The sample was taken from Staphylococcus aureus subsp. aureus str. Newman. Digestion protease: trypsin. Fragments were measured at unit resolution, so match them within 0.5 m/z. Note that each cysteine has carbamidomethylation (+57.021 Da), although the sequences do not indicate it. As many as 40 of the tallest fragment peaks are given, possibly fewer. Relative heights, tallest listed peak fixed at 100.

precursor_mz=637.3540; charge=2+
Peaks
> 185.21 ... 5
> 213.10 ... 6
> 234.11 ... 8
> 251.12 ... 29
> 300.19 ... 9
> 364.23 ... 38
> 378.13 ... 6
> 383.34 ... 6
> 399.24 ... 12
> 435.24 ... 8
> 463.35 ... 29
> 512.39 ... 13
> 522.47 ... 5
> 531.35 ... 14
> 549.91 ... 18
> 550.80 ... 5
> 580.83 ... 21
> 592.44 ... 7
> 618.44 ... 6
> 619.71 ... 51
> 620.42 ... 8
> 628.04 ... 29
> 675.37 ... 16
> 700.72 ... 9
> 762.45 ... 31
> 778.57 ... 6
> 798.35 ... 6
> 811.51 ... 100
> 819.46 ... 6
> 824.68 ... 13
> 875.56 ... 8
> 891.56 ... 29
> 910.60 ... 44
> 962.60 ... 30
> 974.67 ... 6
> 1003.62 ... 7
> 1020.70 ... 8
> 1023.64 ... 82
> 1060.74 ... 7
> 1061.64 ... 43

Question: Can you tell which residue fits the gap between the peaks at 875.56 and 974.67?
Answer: Gap of 99.11 observed, consistent with residue mass 99.07 for valine (V).

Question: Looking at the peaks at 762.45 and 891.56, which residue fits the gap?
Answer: The step is 129.11; glutamate (E) has residue mass 129.04 and matches it.

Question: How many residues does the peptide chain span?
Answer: A total of 11 residues.

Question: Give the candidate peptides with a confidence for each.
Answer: VIVAESYLVDR[+10.0083]
Confidence: 0.99
Close rivals: n/a

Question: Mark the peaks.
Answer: [(300.19, "y2"), (399.24, "y3"), (675.37, "y5"), (762.45, "y6"), (891.56, "y7"), (962.60, "y8"), (1061.64, "y9"), (531.35, "y9++"), (213.10, "b2"), (383.34, "b4"), (875.56, "b8"), (974.67, "b9"), (522.47, "y9-H2O++"), (512.39, "y4 or b5")]

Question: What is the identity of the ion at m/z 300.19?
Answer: The peak at m/z 300.19 is assigned to y2, which represents the last 2 residues (DR), charge 1+.